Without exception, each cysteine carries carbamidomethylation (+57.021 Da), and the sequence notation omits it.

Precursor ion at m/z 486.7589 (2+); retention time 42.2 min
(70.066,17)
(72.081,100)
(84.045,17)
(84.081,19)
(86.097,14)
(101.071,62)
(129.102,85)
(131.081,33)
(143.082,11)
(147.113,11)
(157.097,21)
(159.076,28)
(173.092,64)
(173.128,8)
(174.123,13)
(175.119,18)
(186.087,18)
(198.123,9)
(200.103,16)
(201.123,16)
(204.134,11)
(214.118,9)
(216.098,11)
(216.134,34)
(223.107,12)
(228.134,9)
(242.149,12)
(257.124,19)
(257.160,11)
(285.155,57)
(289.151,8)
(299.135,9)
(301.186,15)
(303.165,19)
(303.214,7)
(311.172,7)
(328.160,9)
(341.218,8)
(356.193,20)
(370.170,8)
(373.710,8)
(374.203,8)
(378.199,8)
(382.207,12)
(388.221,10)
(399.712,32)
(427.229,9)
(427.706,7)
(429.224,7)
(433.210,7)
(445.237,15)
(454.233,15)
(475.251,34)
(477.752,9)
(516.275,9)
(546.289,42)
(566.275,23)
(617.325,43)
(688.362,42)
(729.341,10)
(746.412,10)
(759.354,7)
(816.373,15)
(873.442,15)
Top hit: VGQAAASSKPG (almost certain, 99%)
Formula: C40H69N13O15 | Theoretical neutral mass: 971.5036 Da | Mass error: -0.4 ppm | Share of listed intensity explained: 73% | Bond coverage: 9 of 10 | Specificity: one end was not made by the enzyme
Fragment annotation: imm. P 70.07; imm. V 72.08; imm. Q-NH3 84.05; imm. K-NH3 84.08; imm. Q 101.07; a2 129.10; internal-AS-CO 131.08; internal-AA 143.08; b2 157.10; internal-AS 159.08; y2 173.09; internal-GQ 186.09; internal-SK-H2O 198.12; internal-QA 200.10; internal-AAA 214.12; internal-SK 216.13; internal-GQA 257.12; a3 257.16; b3 285.16; y3 301.19; internal-SSK 303.17; internal-GQAA 328.16; b4 356.19; internal-ASSK 374.20; y4 388.22; y9-H2O(2+) 399.71; b5 427.23; y5 475.25; precursor-H2O(2+) 477.75; y6 546.29; y7 617.33; y8 688.36; y10 873.44

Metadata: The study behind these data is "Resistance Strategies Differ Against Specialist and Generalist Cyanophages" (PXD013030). Proteins were subjected to digestion with trypsin. Peptides were fragmented with HCD and the spectra were recorded on Q Exactive.